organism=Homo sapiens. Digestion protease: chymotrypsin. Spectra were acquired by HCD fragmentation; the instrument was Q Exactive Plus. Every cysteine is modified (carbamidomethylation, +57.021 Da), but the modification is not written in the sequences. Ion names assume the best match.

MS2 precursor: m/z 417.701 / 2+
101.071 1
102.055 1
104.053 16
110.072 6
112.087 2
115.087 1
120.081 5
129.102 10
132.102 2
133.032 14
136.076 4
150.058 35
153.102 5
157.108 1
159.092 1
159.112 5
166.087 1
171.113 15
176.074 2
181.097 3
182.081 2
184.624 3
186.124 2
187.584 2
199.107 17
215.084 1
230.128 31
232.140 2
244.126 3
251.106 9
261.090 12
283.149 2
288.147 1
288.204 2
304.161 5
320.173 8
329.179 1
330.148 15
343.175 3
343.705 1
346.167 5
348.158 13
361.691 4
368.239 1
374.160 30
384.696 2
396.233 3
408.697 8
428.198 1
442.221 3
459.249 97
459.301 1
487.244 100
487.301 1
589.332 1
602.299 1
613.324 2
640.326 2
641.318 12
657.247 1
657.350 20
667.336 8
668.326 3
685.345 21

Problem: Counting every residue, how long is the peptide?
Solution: Number of residues: 7.

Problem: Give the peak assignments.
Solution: 150.058 [y1], 251.106 [y2], 348.158 [y3], 374.160 [b3], 487.244 [b4], 244.126 [b4 2+], 685.345 [b6], 343.175 [b6 2+], 330.148 [y3-H2O], 667.336 [b6-H2O], 346.167 [a3], 459.249 [a4], 657.350 [a6], 408.697 [parent-H2O 2+], 171.113 [int PT-CO], 181.097 [int PT-H2O], 199.107 [int PT], 428.198 [int GCIP], 104.053 [imm M], 112.087 [imm R-NH3]

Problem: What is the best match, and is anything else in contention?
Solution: RGCIPTM [95%]

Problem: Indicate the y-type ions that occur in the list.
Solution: y1, y2 and y3.

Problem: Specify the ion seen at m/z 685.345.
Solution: The signal at m/z 685.345 corresponds to b6, namely the first 6 residues (RGCIPT), charge 1+.

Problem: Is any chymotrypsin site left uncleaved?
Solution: Count: 0.